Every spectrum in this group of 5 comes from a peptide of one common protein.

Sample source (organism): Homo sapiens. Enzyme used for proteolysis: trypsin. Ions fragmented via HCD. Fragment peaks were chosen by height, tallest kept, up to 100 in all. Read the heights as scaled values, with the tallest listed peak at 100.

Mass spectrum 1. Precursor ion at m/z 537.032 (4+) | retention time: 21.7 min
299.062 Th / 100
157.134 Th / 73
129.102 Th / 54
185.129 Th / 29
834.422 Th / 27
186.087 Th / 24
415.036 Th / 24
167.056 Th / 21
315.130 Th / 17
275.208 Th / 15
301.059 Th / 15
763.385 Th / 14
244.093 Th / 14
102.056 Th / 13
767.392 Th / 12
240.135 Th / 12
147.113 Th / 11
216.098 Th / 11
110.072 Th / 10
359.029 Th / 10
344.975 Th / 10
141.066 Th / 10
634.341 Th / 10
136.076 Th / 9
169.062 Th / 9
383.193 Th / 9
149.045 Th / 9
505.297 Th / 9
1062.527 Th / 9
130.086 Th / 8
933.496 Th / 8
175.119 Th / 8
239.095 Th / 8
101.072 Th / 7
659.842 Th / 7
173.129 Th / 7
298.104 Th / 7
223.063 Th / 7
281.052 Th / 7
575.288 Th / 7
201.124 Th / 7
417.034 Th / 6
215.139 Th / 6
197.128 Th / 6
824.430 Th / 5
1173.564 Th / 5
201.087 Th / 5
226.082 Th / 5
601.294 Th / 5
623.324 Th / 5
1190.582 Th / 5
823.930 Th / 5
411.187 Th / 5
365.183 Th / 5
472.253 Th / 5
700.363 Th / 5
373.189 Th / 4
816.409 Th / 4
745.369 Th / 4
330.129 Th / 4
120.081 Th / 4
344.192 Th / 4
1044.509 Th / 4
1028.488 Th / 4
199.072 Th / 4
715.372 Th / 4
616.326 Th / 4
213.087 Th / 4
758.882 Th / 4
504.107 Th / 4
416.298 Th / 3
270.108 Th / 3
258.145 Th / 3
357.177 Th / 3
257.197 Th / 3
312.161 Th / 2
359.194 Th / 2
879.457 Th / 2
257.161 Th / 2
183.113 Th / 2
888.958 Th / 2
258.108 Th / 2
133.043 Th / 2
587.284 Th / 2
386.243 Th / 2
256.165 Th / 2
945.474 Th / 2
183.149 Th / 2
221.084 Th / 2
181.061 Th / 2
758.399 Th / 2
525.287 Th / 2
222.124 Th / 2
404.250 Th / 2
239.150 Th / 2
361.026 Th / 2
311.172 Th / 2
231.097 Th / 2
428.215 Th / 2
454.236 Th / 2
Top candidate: ALANEISQKQEVAEETEKK [very high]
Marked peaks: 157.13 a2, 129.10 y1-18, 185.13 b2, 834.42 y7, 315.13 internal ANE, 275.21 y2, 763.39 y6, 102.06 imm(E), 767.39 y13^2, 147.11 y1, 634.34 y5, 505.30 y4, 1062.53 y9, 130.09 y1-17, 933.50 y8, 101.07 imm(Q), 659.84 y11^2, 824.43 y14^2 M+1, 1173.56 y10-17, 1190.58 y10, 823.93 y14^2, 472.25 internal SQKQ, 373.19 y6-18^2, 816.41 y7-18, 745.37 y6-18, 330.13 internal AEE, 344.19 internal SQK, 1044.51 y9-18, 715.37 y12-17^2, 616.33 y5-18, 758.88 y13-17^2, 357.18 internal NEI, 257.20 y2-18, 359.19 internal TEK, 879.46 y15-18^2, 587.28 y10-17^2, 386.24 y3-18, 256.17 b3, 945.47 y16^2, 404.25 y3, 428.22 internal LANE

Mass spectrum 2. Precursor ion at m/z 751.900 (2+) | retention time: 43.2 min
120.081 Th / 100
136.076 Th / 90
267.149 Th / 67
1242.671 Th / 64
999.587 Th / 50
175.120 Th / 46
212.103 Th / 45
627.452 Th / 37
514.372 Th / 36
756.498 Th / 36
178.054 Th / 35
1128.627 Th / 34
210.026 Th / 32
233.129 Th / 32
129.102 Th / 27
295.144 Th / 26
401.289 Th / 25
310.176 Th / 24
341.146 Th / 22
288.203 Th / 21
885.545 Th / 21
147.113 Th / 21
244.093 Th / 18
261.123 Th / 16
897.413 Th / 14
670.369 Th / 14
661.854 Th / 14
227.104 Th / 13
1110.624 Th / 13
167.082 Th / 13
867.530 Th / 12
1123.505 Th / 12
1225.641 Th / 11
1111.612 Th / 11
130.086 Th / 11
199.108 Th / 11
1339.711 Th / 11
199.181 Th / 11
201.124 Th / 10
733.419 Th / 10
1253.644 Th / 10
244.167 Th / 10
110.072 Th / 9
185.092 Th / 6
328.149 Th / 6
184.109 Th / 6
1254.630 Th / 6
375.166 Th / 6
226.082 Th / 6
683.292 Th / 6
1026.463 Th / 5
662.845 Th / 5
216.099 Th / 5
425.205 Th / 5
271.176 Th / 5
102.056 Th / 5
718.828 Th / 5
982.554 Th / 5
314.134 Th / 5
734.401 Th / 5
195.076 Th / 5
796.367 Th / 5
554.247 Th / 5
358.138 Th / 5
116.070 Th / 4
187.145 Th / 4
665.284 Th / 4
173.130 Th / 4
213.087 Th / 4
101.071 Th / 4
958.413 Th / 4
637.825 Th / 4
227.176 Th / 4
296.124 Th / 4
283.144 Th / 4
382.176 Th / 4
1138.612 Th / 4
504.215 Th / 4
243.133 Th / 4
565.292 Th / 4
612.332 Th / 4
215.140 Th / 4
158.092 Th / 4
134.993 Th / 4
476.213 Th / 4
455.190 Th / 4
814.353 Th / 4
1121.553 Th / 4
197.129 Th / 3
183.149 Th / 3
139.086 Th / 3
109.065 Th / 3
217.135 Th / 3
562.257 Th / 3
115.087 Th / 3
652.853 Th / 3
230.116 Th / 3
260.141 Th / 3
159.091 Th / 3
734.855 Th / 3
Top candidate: YPNENEEILLLR [very high]
Marked peaks: 136.08 imm(Y), 1242.67 y10, 999.59 y8, 175.12 y1, 212.10 internal PN, 627.45 y5, 514.37 y4, 756.50 y6, 1128.63 y9, 233.13 a2, 401.29 y3, 341.15 internal PNE, 288.20 y2, 885.55 y7, 244.09 internal NE, 261.12 b2, 670.37 y11^2, 661.85 y11-17^2, 1110.62 y9-18, 867.53 y7-18, 1225.64 y10-17, 1111.61 y9-17, 1339.71 y11, 199.18 internal IL-28, 184.11 internal PN-28, 375.17 b3, 226.08 internal NE-18, 216.10 internal NE-28, 271.18 y2-17, 102.06 imm(E), 982.55 y8-17, 358.14 b3-17, 227.18 internal IL, 504.22 b4, 243.13 internal EI, 215.14 internal EI-28, 158.09 y1-17, 476.21 a4, 455.19 internal PNEN

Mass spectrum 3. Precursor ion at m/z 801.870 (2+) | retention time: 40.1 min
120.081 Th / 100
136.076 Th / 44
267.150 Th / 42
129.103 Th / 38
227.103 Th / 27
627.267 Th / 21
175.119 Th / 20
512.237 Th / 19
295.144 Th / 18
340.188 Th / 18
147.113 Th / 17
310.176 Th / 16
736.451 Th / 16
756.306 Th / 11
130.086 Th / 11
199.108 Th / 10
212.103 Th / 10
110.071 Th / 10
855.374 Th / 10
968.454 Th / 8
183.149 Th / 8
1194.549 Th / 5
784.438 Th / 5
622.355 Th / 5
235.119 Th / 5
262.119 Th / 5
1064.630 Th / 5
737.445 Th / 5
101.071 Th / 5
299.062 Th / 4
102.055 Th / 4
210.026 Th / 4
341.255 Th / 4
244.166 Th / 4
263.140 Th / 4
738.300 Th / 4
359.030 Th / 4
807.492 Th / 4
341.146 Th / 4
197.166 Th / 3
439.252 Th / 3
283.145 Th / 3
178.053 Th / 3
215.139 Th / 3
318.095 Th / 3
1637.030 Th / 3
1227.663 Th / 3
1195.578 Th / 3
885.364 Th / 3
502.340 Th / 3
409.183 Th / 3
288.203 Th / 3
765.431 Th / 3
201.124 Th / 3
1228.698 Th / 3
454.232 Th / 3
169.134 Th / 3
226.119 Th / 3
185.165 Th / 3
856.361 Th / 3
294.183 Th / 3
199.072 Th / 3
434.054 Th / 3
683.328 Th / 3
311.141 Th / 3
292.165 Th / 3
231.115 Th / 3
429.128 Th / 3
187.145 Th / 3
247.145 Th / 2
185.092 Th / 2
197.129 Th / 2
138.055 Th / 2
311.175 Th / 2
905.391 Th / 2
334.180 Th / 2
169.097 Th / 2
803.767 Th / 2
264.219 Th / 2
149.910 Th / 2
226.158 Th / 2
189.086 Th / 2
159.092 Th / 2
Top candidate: FFNPELVEN[Deamidated]SDYK [very high]
Marked peaks: 120.08 imm(F), 136.08 imm(Y), 267.15 a2, 129.10 y1-18, 227.10 internal PE, 627.27 y5, 512.24 y4, 295.14 b2, 340.19 internal PEL, 147.11 y1, 310.18 y2, 756.31 y6, 130.09 y1-17, 199.11 internal PE-28, 212.10 internal NP, 855.37 y7, 968.45 y8, 1194.55 y10, 262.12 internal FN, 102.06 imm(E), 738.30 y6-18, 341.15 internal NPE, 439.25 internal PELV, 318.10 internal N[Deamidated]SD, 409.18 b3, 454.23 internal NPEL, 683.33 internal PELVEN[Deamidated], 292.17 y2-18

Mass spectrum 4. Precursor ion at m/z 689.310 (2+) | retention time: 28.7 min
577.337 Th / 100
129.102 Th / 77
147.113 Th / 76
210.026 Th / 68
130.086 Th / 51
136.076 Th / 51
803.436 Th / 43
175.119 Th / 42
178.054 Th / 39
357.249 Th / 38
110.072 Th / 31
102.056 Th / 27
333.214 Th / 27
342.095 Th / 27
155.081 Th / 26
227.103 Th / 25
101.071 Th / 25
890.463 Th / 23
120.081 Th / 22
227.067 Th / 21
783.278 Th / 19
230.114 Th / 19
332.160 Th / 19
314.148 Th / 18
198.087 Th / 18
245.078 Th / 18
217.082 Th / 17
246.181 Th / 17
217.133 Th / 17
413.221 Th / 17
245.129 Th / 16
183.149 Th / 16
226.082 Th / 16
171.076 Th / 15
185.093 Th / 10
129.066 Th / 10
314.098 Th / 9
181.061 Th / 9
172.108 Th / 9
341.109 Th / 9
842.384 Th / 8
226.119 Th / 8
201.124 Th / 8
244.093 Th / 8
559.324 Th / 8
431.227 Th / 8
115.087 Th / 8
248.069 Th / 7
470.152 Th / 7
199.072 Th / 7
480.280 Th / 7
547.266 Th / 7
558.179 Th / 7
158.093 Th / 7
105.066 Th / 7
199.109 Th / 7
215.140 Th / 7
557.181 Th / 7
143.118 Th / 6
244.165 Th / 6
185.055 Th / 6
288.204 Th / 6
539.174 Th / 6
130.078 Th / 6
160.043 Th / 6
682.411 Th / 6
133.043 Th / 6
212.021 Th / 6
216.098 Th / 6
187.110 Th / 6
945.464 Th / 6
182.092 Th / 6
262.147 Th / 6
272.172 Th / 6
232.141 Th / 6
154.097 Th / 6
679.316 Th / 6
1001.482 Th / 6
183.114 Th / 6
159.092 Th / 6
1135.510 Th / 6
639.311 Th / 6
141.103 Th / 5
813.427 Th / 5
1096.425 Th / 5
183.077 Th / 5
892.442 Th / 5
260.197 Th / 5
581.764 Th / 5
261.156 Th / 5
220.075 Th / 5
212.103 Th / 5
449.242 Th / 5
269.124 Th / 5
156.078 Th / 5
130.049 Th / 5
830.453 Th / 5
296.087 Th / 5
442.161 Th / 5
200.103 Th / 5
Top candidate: QDDESPEPFSVK [very high]
Marked peaks: 577.34 y5, 129.10 y1-18, 147.11 y1, 130.09 y1-17, 803.44 y7, 102.06 imm(E), 333.21 y3, 342.10 b3-17, 101.07 a1, 890.46 y8, 120.08 imm(F), 227.07 b2-17, 783.28 b7-18, 332.16 internal PFS, 314.15 internal PFS-18, 246.18 y2, 226.08 b2-18, 341.11 b3-18, 244.09 b2, 559.32 y5-18, 431.23 internal PFSV, 470.15 b4-18, 480.28 y4, 557.18 b5-18, 216.10 a2

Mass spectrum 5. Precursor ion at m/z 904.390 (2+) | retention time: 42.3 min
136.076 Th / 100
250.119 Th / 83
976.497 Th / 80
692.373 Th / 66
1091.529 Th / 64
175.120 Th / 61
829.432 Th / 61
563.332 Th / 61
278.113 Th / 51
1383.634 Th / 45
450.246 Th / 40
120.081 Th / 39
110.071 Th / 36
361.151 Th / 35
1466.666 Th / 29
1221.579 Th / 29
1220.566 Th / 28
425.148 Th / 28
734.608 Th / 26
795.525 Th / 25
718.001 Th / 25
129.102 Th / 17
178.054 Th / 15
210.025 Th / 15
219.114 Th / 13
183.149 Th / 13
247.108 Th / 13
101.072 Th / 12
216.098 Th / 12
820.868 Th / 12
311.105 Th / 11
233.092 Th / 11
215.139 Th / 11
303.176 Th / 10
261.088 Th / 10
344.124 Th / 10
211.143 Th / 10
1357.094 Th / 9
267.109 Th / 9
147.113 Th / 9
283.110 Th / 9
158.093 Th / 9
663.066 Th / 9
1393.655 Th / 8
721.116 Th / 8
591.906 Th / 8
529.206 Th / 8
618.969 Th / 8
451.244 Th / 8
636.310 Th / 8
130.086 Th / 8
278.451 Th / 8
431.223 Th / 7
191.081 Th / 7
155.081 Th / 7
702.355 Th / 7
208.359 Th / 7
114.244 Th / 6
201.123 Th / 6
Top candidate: NYM[Oxidation]YEDFHELFQR [very high]
Marked peaks: 136.08 imm(Y), 250.12 a2, 976.50 y7, 692.37 y5, 1091.53 y8, 175.12 y1, 829.43 y6, 563.33 y4, 278.11 b2, 1383.63 y10, 450.25 y3, 120.08 imm(F), 110.07 imm(H), 361.15 b3-64, 1466.67 y11-64, 1221.58 y9 M+1, 1220.57 y9, 425.15 b3, 101.07 imm(Q), 311.11 internal YM[Oxidation], 303.18 y2, 261.09 b2-17, 267.11 internal HE, 283.11 internal YM[Oxidation]-28, 158.09 y1-17, 529.21 internal EDFH

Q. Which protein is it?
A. Dynein axonemal heavy chain 7 (DNAH7, Q8WXX0).